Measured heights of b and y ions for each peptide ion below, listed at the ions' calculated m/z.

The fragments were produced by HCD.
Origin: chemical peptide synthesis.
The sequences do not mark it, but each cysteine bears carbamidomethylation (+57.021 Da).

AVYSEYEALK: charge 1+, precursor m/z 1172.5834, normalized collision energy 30
* 147.113 / 12 (y(1)+)
* 171.113 / 21 (b(2)+)
* 260.197 / 21 (y(2)+)
* 331.234 / 63 (y(3)+)
* 334.176 / 42 (b(3)+)
* 421.208 / 30 (b(4)+)
* 460.277 / 89 (y(4)+)
* 550.251 / 57 (b(5)+)
* 623.340 / 100 (y(5)+)
* 713.314 / 44 (b(6)+)
* 752.383 / 26 (y(6)+)
* 839.415 / 39 (y(7)+)
* 842.357 / 47 (b(7)+)
* 913.394 / 60 (b(8)+)
* 1002.478 / 46 (y(8)+)

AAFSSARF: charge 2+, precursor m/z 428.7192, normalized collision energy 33
* 143.081 / 14 (b(2)+)
* 290.150 / 2 (b(3)+)
* 322.187 / 1 (y(2)+)
* 393.224 / 7 (y(3)+)
* 480.257 / 33 (y(4)+)
* 567.289 / 100 (y(5)+)
* 714.357 / 52 (y(6)+)
* 785.394 / 8 (y(7)+)

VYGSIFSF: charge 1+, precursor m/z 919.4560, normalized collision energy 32
* 166.086 / 10 (y(1)+)
* 253.118 / 42 (y(2)+)
* 263.139 / 100 (b(2)+)
* 320.160 / 59 (b(3)+)
* 400.187 / 20 (y(3)+)
* 407.193 / 95 (b(4)+)
* 520.277 / 14 (b(5)+)
* 667.345 / 5 (b(6)+)

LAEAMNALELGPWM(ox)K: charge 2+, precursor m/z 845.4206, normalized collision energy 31
* 147.113 / 18 (y(1)+)
* 185.128 / 100 (b(2)+)
* 294.148 / 34 (y(2)+)
* 314.171 / 62 (b(3)+)
* 385.208 / 43 (b(4)+)
* 480.228 / 8 (y(3)+)
* 516.249 / 6 (b(5)+)
* 577.280 / 65 (y(4)+)
* 630.292 / 8 (b(6)+)
* 634.302 / 99 (y(5)+)
* 653.320 / 2 (y(11)++)
* 701.329 / 16 (b(7)+)
* 747.386 / 49 (y(6)+)
* 814.413 / 7 (b(8)+)
* 876.428 / 46 (y(7)+)
* 989.512 / 45 (y(8)+)
* 1060.550 / 27 (y(9)+)
* 1174.593 / 36 (y(10)+)
* 1305.633 / 22 (y(11)+)
* 1376.670 / 13 (y(12)+)
* 1505.713 / 7 (y(13)+)

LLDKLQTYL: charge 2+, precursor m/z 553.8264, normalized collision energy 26
* 132.102 / 50 (y(1)+)
* 227.175 / 44 (b(2)+)
* 295.165 / 33 (y(2)+)
* 396.213 / 9 (y(3)+)
* 406.747 / 13 (b(7)++)
* 488.279 / 16 (b(8)++)
* 524.271 / 8 (y(4)+)
* 583.381 / 9 (b(5)+)
* 711.440 / 20 (b(6)+)
* 765.451 / 9 (y(6)+)
* 812.488 / 79 (b(7)+)
* 880.477 / 100 (y(7)+)
* 975.551 / 57 (b(8)+)
* 993.562 / 41 (y(8)+)

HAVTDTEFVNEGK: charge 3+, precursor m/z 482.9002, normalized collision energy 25
* 147.113 / 2 (y(1)+)
* 204.134 / 12 (y(2)+)
* 209.103 / 10 (b(2)+)
* 273.648 / 4 (y(5)++)
* 308.172 / 10 (b(3)+)
* 313.151 / 3 (b(6)++)
* 333.177 / 8 (y(3)+)
* 347.182 / 28 (y(6)++)
* 409.219 / 7 (b(4)+)
* 447.220 / 56 (y(4)+)
* 462.227 / 2 (y(8)++)
* 524.246 / 41 (b(5)+)
* 546.288 / 63 (y(5)+)
* 625.294 / 34 (b(6)+)
* 693.357 / 100 (y(6)+)
* 754.337 / 57 (b(7)+)
* 822.399 / 15 (y(7)+)
* 901.405 / 13 (b(8)+)

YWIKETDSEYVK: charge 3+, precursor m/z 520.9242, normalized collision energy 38
* 147.113 / 100 (y(1)+)
* 246.181 / 59 (y(2)+)
* 350.150 / 63 (b(2)+)
* 409.245 / 65 (y(3)+)
* 421.201 / 1 (y(7)++)
* 463.234 / 4 (b(3)+)
* 538.287 / 20 (y(4)+)
* 549.769 / 64 (y(9)++)
* 606.311 / 10 (y(10)++)
* 625.319 / 69 (y(5)+)
* 699.351 / 8 (y(11)++)
* 720.372 / 4 (b(5)+)
* 740.346 / 30 (y(6)+)
* 821.419 / 1 (b(6)+)
* 841.394 / 62 (y(7)+)
* 936.446 / 2 (b(7)+)
* 970.436 / 99 (y(8)+)
* 1098.531 / 49 (y(9)+)
* 1152.521 / 4 (b(9)+)
* 1211.615 / 6 (y(10)+)

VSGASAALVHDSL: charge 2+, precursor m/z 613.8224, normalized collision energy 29
* 110.071 / 4 (imm H)
* 132.102 / 5 (y(1)+)
* 187.108 / 66 (b(2)+)
* 219.134 / 4 (y(2)+)
* 244.129 / 43 (b(3)+)
* 315.166 / 27 (b(4)+)
* 334.161 / 2 (y(3)+)
* 402.198 / 6 (b(5)+)
* 413.227 / 2 (y(8)++)
* 456.743 / 3 (y(9)++)
* 471.220 / 100 (y(4)+)
* 473.235 / 9 (b(6)+)
* 504.759 / 2 (b(11)++)
* 520.772 / 2 (y(11)++)
* 544.273 / 7 (b(7)+)
* 548.275 / 3 (b(12)++)
* 564.288 / 7 (y(12)++)
* 570.288 / 45 (y(5)+)
* 657.357 / 8 (b(8)+)
* 683.372 / 36 (y(6)+)
* 754.409 / 64 (y(7)+)
* 756.425 / 2 (b(9)+)
* 825.446 / 46 (y(8)+)
* 893.484 / 2 (b(10)+)
* 912.479 / 87 (y(9)+)
* 983.516 / 15 (y(10)+)
* 1008.511 / 2 (b(11)+)
* 1040.537 / 72 (y(11)+)
* 1095.543 / 2 (b(12)+)
* 1127.569 / 56 (y(12)+)

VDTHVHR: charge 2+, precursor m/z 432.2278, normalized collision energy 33
* 175.119 / 100 (y(1)+)
* 215.103 / 10 (b(2)+)
* 274.656 / 33 (y(4)++)
* 312.178 / 40 (y(2)+)
* 325.180 / 21 (y(5)++)
* 382.694 / 24 (y(6)++)
* 411.246 / 62 (y(3)+)
* 453.209 / 10 (b(4)+)
* 548.305 / 29 (y(4)+)
* 649.353 / 24 (y(5)+)
* 764.380 / 25 (y(6)+)

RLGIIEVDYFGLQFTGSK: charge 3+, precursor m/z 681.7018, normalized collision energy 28
* 147.113 / 12 (y(1)+)
* 234.145 / 2 (y(2)+)
* 291.166 / 16 (y(3)+)
* 334.174 / 2 (y(6)++)
* 341.716 / 6 (b(6)++)
* 390.716 / 3 (y(7)++)
* 391.250 / 4 (b(7)++)
* 392.214 / 16 (y(4)+)
* 440.298 / 12 (b(4)+)
* 448.764 / 11 (b(8)++)
* 492.761 / 16 (y(9)++)
* 530.295 / 3 (b(9)++)
* 539.282 / 22 (y(5)+)
* 553.382 / 21 (b(5)+)
* 574.293 / 7 (y(10)++)
* 603.830 / 3 (b(10)++)
* 632.340 / 10 (b(11)++)
* 667.341 / 34 (y(6)+)
* 688.882 / 3 (b(12)++)
* 752.912 / 2 (b(13)++)
* 780.425 / 16 (y(7)+)
* 826.446 / 3 (b(14)++)
* 837.446 / 100 (y(8)+)
* 896.520 / 90 (b(8)+)
* 984.515 / 42 (y(9)+)
* 1059.583 / 47 (b(9)+)
* 1147.578 / 12 (y(10)+)
* 1206.652 / 6 (b(10)+)
* 1262.605 / 9 (y(11)+)
* 1263.673 / 20 (b(11)+)

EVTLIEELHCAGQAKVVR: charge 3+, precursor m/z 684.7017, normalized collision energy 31
* 175.119 / 18 (y(1)+)
* 229.118 / 17 (b(2)+)
* 274.187 / 3 (y(2)+)
* 330.166 / 9 (b(3)+)
* 373.256 / 4 (y(3)+)
* 379.238 / 3 (y(7)++)
* 443.250 / 2 (b(4)+)
* 494.771 / 3 (y(9)++)
* 501.351 / 3 (y(4)+)
* 563.301 / 30 (y(10)++)
* 572.388 / 7 (y(5)+)
* 619.843 / 13 (y(11)++)
* 684.364 / 22 (y(12)++)
* 685.377 / 100 (b(6)+)
* 748.886 / 48 (y(13)++)
* 757.468 / 12 (y(7)+)
* 805.428 / 57 (y(14)++)
* 828.505 / 10 (y(8)+)
* 861.970 / 18 (y(15)++)
* 912.493 / 44 (y(16)++)
* 1125.595 / 11 (y(10)+)

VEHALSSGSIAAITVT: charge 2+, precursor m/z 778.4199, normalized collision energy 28
* 110.071 / 4 (imm H)
* 120.066 / 9 (y(1)+)
* 219.134 / 26 (y(2)+)
* 229.118 / 2 (b(2)+)
* 320.182 / 9 (y(3)+)
* 366.177 / 8 (b(3)+)
* 433.266 / 4 (y(4)+)
* 434.712 / 3 (b(9)++)
* 437.214 / 14 (b(4)+)
* 491.254 / 28 (b(10)++)
* 526.772 / 93 (b(11)++)
* 550.298 / 19 (b(5)+)
* 562.291 / 100 (b(12)++)
* 618.833 / 16 (b(13)++)
* 637.330 / 11 (b(6)+)
* 669.357 / 48 (b(14)++)
* 718.891 / 9 (b(15)++)
* 724.362 / 6 (b(7)+)
* 868.416 / 23 (b(9)+)
* 981.500 / 22 (b(10)+)
* 1052.537 / 54 (b(11)+)
* 1123.574 / 81 (b(12)+)
* 1236.658 / 36 (b(13)+)
* 1337.706 / 8 (b(14)+)